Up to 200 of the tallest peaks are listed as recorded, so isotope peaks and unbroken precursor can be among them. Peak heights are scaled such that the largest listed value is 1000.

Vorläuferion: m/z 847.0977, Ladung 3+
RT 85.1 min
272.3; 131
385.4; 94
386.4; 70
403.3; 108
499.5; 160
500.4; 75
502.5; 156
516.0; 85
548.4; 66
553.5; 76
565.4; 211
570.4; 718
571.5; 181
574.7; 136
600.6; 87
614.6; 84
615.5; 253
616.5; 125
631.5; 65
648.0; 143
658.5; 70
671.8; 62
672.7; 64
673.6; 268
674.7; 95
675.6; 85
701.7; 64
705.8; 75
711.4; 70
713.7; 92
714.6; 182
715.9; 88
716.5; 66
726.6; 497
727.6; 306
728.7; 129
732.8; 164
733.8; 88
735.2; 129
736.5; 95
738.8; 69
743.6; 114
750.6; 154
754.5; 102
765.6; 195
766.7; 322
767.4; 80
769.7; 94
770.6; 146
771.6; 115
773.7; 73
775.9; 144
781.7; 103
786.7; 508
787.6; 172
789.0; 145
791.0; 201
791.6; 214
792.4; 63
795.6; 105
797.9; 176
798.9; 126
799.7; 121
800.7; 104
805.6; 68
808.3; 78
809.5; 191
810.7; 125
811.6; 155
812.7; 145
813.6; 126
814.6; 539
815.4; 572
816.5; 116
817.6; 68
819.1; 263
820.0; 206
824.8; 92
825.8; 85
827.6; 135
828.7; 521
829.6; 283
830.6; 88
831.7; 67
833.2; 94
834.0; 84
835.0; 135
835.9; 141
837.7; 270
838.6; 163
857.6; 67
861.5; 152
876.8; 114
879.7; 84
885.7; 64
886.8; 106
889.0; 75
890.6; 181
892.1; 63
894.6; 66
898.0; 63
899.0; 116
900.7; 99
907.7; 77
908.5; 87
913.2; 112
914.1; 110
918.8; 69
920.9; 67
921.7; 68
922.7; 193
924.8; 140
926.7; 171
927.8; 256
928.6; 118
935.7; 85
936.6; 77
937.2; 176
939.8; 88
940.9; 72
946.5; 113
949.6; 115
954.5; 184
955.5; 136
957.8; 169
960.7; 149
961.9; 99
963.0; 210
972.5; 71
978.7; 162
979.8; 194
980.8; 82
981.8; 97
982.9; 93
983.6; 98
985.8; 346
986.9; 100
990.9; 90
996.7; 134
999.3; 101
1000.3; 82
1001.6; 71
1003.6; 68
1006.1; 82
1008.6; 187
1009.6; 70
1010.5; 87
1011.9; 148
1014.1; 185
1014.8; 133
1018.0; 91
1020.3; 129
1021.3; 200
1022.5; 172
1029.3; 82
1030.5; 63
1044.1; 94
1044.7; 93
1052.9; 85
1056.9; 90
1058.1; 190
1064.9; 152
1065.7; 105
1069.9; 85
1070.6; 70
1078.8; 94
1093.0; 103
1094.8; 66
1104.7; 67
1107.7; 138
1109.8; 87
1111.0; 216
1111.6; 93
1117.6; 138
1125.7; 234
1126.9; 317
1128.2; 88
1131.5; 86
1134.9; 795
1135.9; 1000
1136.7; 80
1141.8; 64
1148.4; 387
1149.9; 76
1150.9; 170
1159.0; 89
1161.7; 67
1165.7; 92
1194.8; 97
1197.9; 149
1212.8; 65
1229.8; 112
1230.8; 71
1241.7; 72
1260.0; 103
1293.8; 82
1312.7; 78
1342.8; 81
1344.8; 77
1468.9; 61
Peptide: C(cam)LEVLQASDNVLENLDGVANLPR
Estimated confidence: 0.99
Lower-ranked matches: none
Mods: carbamidomethylation on C1; Calculated mass: 2538.2748 Da; Error: -1.4 ppm; Explained intensity: 19%; Cleavages seen: 13 of 22; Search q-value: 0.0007; Protein: Geranylgeranyl transferase type-2 subunit alpha (Rabggta, Q9JHK4); Protein positions: 487-509; Protein's organism: Mus musculus; Measured neutral mass: 2538.271 Da; Order not shown by the fragments: C1-E3, L5-Q6, S8-N10, N14-D16, G17-V18, P22-R23
Assigned peaks: 272.3 -> y2; 385.4 -> y3; 499.5 -> y4; 570.4 -> y5; 726.6 -> y7; 1197.9 -> y11; 705.8 -> y13^2+; 403.3 -> b3; 502.5 -> b4; 743.6 -> b6; 814.6 -> b7; 1229.8 -> b11; 1342.8 -> b12; 736.5 -> b13^2+; 907.7 -> b16^2+; 985.8 -> b18^2+; 1021.3 -> b19^2+; 1134.9 -> b21^2+; 553.5 -> y5-17; 615.5 -> b5 or b11^2+; 571.5 -> y5 13C; 727.6 -> y7 13C; 1230.8 -> b11 13C

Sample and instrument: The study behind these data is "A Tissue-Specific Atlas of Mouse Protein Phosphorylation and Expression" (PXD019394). The sample was sourced from Mus musculus. Conditions of this sample: run type: fraction series; material: brain; extract: whole proteome, in-gel tryptic digest; fraction: 7. Proteolysis: trypsin. Setup: LTQ Orbitrap, CID. The fragment scans are low resolution (about ±0.5 m/z).